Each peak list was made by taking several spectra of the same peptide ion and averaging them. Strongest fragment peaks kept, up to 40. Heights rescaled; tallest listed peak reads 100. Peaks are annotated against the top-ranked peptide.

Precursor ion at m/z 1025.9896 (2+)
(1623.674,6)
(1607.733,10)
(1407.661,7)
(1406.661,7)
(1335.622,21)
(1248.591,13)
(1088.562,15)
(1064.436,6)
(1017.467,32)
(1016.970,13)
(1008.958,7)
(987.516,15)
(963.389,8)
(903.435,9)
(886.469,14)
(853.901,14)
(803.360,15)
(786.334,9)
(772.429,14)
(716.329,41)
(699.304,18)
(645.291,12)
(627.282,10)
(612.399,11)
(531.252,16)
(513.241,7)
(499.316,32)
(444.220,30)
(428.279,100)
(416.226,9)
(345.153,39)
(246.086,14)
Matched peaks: b2 246.086, b3 345.153, a4 416.226, y4 428.279, b4 444.220, y5 499.316, b5-H2O 513.241, b5 531.252, y6 612.399, b6-H2O 627.282, b6 645.291, b7-NH3 699.304, b7 716.329, y7 772.429, b8-NH3 786.334, b8 803.360, y16 2+ 853.901, y8 886.469, y17 2+ 903.435, b9 963.389, y9 987.516, prec-H2O 2+ 1016.970, prec-NH3 2+ 1017.467, b10 1064.436, y10 1088.562, y11 1248.591, y12 1335.622, y13 1406.661, y13 iso1 1407.661, y15 1607.733, b15 1623.674
Proposed sequence: MNVVSNASC[+57.0215]TTNC[+57.0215]LAPLAK
Reliability: 99%
Alternatives: none
Molecular formula: C83H143N25O29S3 | Bond coverage: 14 of 18

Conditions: Sample from Zea mays. Spectra were acquired by CID fragmentation.